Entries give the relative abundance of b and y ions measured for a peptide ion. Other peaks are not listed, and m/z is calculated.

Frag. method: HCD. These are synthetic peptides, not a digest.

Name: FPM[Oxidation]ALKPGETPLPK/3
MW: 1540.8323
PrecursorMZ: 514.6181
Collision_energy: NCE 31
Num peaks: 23
147.113 34 y1
244.166 100 y2
245.128 22 b2
357.250 4 y3
392.164 6 b3
401.220 14 b7++
419.737 56 y8++
454.302 15 y4
463.201 10 b4
483.785 8 y9++
494.252 4 b9++
540.327 5 y10++
544.776 12 b10++
555.350 10 y5
575.845 31 y11++
593.302 17 b11++
649.363 66 y12++
697.889 42 y13++
704.380 8 b6
741.414 19 y7
801.433 12 b7
838.467 52 y8
966.562 6 y9

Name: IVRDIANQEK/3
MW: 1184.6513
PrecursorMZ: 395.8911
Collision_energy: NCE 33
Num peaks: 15
147.113 27 y1
213.160 5 b2
242.648 37 b4++
276.155 16 y2
369.261 4 b3
404.214 8 y3
455.759 2 b8++
484.288 100 b4
487.257 17 y8++
518.257 29 y4
589.294 22 y5
597.372 31 b5
668.409 11 b6
782.452 6 b7
817.405 5 y7

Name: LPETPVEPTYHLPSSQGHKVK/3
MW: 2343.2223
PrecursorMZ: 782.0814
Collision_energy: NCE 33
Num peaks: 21
147.113 7 y1
211.144 14 b2
340.187 12 b3
374.276 6 y3
441.234 10 b4
484.270 6 y9++
511.335 4 y4
568.357 7 y5
632.814 12 b11++
766.398 7 b7
783.447 3 y7
789.923 30 y14++
854.444 8 y15++
870.479 7 y8
952.505 38 y17++
967.532 100 y9
1003.029 11 y18++
1080.616 14 y10
1127.562 11 b10
1217.675 13 y11
1578.839 11 y14

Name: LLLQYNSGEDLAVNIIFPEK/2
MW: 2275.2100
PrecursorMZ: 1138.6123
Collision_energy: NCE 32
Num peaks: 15
147.113 17 y1
227.175 56 b2
276.155 14 y2
340.259 22 b3
373.208 100 y3
468.318 9 b4
520.277 60 y4
633.361 23 y5
746.445 7 y6
860.488 18 y7
959.556 8 y8
1030.593 14 y9
1444.768 15 y13
1531.800 14 y14
1645.843 14 y15